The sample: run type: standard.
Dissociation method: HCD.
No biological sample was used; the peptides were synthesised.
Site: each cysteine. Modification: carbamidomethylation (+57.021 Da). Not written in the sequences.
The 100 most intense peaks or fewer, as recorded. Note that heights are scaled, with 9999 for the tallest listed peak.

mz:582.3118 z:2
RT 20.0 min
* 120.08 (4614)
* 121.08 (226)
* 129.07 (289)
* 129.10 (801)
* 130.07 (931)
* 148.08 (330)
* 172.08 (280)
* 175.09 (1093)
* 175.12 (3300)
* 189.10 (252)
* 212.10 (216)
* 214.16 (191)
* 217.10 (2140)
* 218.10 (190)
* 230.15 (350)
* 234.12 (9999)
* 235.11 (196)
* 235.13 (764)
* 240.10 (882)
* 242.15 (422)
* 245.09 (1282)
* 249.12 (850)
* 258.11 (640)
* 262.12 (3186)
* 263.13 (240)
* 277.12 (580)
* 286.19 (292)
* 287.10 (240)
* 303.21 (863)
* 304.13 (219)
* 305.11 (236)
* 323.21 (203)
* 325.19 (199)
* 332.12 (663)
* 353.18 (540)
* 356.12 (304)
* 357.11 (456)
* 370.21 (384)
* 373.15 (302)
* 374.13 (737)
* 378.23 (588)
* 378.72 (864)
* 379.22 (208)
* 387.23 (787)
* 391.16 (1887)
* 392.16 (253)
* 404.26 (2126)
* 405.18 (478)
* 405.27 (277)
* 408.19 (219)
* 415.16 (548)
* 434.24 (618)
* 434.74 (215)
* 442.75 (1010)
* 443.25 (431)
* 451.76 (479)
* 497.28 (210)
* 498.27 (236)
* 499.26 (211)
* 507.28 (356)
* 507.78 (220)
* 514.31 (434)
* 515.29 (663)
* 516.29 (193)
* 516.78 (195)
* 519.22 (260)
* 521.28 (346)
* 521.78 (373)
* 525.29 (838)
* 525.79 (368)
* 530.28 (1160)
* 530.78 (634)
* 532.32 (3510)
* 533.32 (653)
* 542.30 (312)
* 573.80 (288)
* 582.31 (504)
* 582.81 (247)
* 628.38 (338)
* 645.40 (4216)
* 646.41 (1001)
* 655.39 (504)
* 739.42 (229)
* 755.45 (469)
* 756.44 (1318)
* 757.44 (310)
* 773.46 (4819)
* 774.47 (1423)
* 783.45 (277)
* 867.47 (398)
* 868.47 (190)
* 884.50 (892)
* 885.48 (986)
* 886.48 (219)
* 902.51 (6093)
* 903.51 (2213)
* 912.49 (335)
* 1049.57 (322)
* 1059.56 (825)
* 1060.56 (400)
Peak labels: y1 (175.12), y2 (303.21), y3 (404.26), y4 (532.32), y5 (645.40), y5(2+) (323.21), y6 (773.46), y6(2+) (387.23), y7 (902.51), y7(2+) (451.76), y8 (1049.57), y8(2+) (525.29), b2 (262.12), b3 (391.16), b4 (519.22), y2-NH3 (286.19), y4-H2O (514.31), y4-NH3 (515.29), y5-NH3 (628.38), y6-H2O (755.45), y6-NH3 (756.44), y6-H2O(2+) (378.23), y6-NH3(2+) (378.72), y7-H2O (884.50), y7-NH3 (885.48), y7-H2O(2+) (442.75), y8-NH3(2+) (516.78), b2-NH3 (245.09), b3-H2O (373.15), b3-NH3 (374.13), a2 (234.12), precursor-NH3(2+) (573.80), precursor(2+) (582.31), int(QL-CO) (214.16), int(TK) (230.15), int(EQ-H2O) (240.10), int(QL) (242.15), int(FE-CO) (249.12), int(EQ) (258.11), int(FE) (277.12), int(QLQ) (370.21), int(FEQ) (405.18), imm F (120.08), imm F 13C (121.08), a2 13C (235.13), y6-NH3(2+) 13C (379.22), b3 13C (392.16), y3 13C (405.27), y7-H2O(2+) 13C (443.25), y8(2+) 13C (525.79), y4 13C (533.32), precursor(2+) 13C (582.81), y5 13C (646.41), y6-NH3 13C (757.44), y6 13C (774.47), y7-NH3 13C (886.48), y7 13C (903.51)
Matches: {"NFEQLQTKR": "very strong"}
Elemental formula: C50H82N16O16
Theoretical neutral mass: 1162.6095 Da
Explained intensity: 79%
Bonds covered: 8 of 8
Neutral mass: 1162.609 Da
Stretches of unproven order: none